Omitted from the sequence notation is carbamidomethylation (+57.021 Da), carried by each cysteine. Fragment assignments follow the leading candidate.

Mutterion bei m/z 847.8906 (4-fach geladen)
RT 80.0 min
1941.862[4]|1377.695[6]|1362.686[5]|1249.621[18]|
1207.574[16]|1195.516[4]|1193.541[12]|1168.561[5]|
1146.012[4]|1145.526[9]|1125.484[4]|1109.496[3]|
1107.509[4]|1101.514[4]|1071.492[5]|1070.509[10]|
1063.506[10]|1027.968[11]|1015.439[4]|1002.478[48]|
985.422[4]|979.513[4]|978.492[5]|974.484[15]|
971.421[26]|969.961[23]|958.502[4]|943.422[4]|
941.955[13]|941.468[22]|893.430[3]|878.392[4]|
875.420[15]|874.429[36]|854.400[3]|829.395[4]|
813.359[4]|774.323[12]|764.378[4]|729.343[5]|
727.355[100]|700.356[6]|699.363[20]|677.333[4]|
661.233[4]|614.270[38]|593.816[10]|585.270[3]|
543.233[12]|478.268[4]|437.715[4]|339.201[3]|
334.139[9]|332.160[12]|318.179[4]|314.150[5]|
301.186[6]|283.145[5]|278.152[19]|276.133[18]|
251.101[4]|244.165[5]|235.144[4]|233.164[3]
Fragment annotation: 727.355 = b6 | 1002.478 = b8 | 614.270 = b5 | 874.429 = b7 | 971.421 = y17 2+ | 941.468 = y8 | 699.363 = a6 | 278.152 = y2 | 276.133 = FQ internal | 1207.574 = y10 | 974.484 = a8 | 332.160 = PSF internal | 543.233 = b4 | 1193.541 = y21 2+ | 1027.968 = y18 2+ | 1070.509 = y9 | 1377.695 = y12 | 314.150 = PSF-H2O internal | 1168.561 = b10-H2O | 1941.862 = y17 | 1101.514 = y19 2+ | 478.268 = y4 | 437.715 = b7 2+ | 318.179 = FLG internal | 585.270 = y15 3+
Ranking: {"RCPEALFQPSFLGMESCGIHETTFNSIMK with an M+1 precursor": "high"}
Bonds covered: 15 of 28
Measured neutral mass: 3387.533 Da (M+1 peak)

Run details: This one is from Homo sapiens. Sample details: clinical group: rheumatoid arthritis; material: CD4+ T cells; method: LC-MS/MS Q Exactive. Method used for fragmentation: HCD.